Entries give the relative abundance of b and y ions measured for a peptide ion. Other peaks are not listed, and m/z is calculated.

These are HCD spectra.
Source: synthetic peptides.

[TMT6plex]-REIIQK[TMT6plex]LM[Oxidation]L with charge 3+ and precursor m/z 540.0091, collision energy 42
132.102 27 y1
193.639 18 b1(2+)
258.161 69 b2(2+)
279.137 17 y2
314.703 37 b3(2+)
371.245 26 b4(2+)
386.271 31 b1
435.274 68 b5(2+)
515.314 22 b2
613.903 100 b6(2+)
628.398 28 b3
670.445 35 b7(2+)
741.482 27 b4
749.479 6 y4
869.541 47 b5

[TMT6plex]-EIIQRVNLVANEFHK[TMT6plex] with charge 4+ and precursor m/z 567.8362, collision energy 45
257.171 41 y2(2+)
330.705 4 y3(2+)
359.213 21 b1
376.276 100 y1
435.274 7 b5(2+)
472.297 26 b2
484.808 4 b6(2+)
513.335 49 y2
541.830 45 b7(2+)
585.381 32 b3
598.372 32 b8(2+)
647.906 29 b9(2+)
660.403 10 y3
683.424 21 b10(2+)
713.440 7 b4
740.446 36 b11(2+)
789.446 2 y4
804.967 7 b12(2+)
974.526 2 y6
1082.652 2 b7
1195.736 3 b8
1294.804 3 b9

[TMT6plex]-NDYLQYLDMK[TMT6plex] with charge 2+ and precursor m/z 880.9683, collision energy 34
344.213 19 b1
376.276 55 y1
459.240 71 b2
507.316 100 y2
622.303 43 b3
735.387 40 b4
863.446 48 b5
898.491 26 y5
1026.509 33 b6
1139.633 19 y7
1254.620 33 b8
1302.697 10 y8
1385.661 5 b9
1417.724 5 y9

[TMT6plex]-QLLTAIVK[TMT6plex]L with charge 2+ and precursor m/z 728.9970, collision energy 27
358.229 36 b1
471.313 36 b2
489.360 30 y2
584.397 42 b3
588.428 27 y3
663.450 100 b8(2+)
685.445 19 b4
701.512 22 y4
756.482 21 b5
772.549 18 y5
869.566 24 b6
873.597 38 y6
968.634 16 b7
986.681 23 y7
1099.765 22 y8

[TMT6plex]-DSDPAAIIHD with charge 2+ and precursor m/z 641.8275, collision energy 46
271.104 28 y2
345.197 10 b1
384.188 1 y3
432.229 6 b2
547.256 100 b3
644.309 12 b4
715.346 50 b5
786.383 38 b6
899.467 4 b7

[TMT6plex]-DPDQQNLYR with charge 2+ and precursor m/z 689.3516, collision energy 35
175.119 30 y1
338.182 6 y2
345.197 100 b1
451.266 3 y3
517.257 2 y8(2+)
557.277 33 b3
565.309 2 y4
685.335 7 b4
693.368 2 y5
813.394 4 b5
821.426 21 y6
927.437 7 b6
936.453 1 y7
1033.506 33 y8
1040.521 4 b7
1203.584 2 b8

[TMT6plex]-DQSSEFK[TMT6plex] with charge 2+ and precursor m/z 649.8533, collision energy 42
345.197 100 b1
376.276 77 y1
473.256 41 b2
523.344 44 y2
560.288 32 b3
647.320 36 b4
739.419 24 y4
776.362 63 b5
826.451 23 y5
923.431 16 b6
954.509 28 y6

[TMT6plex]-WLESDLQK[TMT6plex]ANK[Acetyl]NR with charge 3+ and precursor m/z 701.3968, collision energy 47
175.119 100 y1
289.162 15 y2
416.250 92 b1
459.267 12 y3
529.334 38 b2
565.336 2 y7(2+)
573.310 13 y4
621.878 9 y8(2+)
644.347 20 y5
658.376 25 b3
722.907 3 y10(2+)
729.922 4 b8(2+)
745.408 9 b4
843.970 2 y12(2+)
860.435 49 b5
973.519 9 b6
1001.605 6 y6
1101.578 6 b7
1129.664 2 y7
1242.748 3 y8
1444.807 3 y10

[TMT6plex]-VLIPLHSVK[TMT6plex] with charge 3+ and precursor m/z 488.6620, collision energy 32
329.239 7 b1
350.221 48 y4(2+)
376.276 25 y1
442.323 24 b2
451.805 17 b6(2+)
455.290 9 y6(2+)
475.344 33 y2
495.321 13 b7(2+)
544.855 1 b8(2+)
555.407 83 b3
562.376 100 y3
652.460 9 b4
699.435 23 y4
765.544 75 b5
812.519 5 y5
909.572 4 y6

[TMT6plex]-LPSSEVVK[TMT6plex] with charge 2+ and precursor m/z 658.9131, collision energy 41
343.254 100 b1
376.276 81 y1
440.307 4 b2
475.344 56 y2
487.790 1 y7(2+)
527.339 5 b3
574.413 27 y3
614.371 5 b4
703.455 8 y4
743.414 25 b5
790.487 13 y5
842.482 12 b6
877.519 13 y6
941.551 5 b7
974.572 55 y7

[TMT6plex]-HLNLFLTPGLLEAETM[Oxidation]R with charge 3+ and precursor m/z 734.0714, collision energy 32
175.119 4 y1
297.682 44 b3(2+)
322.154 2 y2
354.224 100 b4(2+)
367.229 8 b1
423.202 7 y3
427.758 51 b5(2+)
480.313 8 b2
484.300 16 b6(2+)
534.824 16 b7(2+)
552.245 7 y4
566.787 45 y10(2+)
583.350 2 b8(2+)
594.356 20 b3
611.861 5 b9(2+)
617.311 7 y11(2+)
623.282 17 y5
668.403 1 b10(2+)
707.440 37 b4
752.324 23 y6
854.509 33 b5
865.408 16 y7
967.593 17 b6
978.492 3 y8
1035.514 8 y9
1132.567 29 y10
1233.614 4 y11

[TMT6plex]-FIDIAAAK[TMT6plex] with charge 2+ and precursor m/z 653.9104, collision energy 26
376.276 25 y1
377.239 39 b1
447.313 24 y2
490.323 33 b2
518.350 26 y3
589.387 44 y4
605.350 100 b3
702.471 81 y5
718.434 29 b4
789.471 26 b5
817.498 37 y6
860.508 17 b6
930.582 34 y7
931.545 23 b7

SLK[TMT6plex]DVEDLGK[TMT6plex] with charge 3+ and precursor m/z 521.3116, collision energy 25
201.123 10 b2
273.694 5 y3(2+)
279.694 2 b3(2+)
337.208 13 b4(2+)
376.276 13 y1
386.742 15 b5(2+)
395.729 3 y5(2+)
433.297 100 y2
451.263 10 b6(2+)
508.777 28 b7(2+)
546.381 26 y3
558.381 13 b3
565.319 10 b8(2+)
661.408 41 y4
673.408 21 b4
681.406 8 y8(2+)
772.477 18 b5
790.451 48 y5
889.519 2 y6
901.519 7 b6
1016.546 7 b7

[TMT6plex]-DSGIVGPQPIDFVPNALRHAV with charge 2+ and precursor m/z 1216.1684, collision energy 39
326.182 14 y3
345.197 34 b1
432.229 17 b2
489.251 89 b3
602.335 100 b4
701.403 54 b5
758.425 24 b6
855.477 8 b7
877.500 37 y8
976.569 9 y9
983.536 27 b8
1123.637 57 y10
1238.664 10 y11
1308.700 12 b11
1448.801 21 y13
1673.912 8 y15
1730.934 14 y16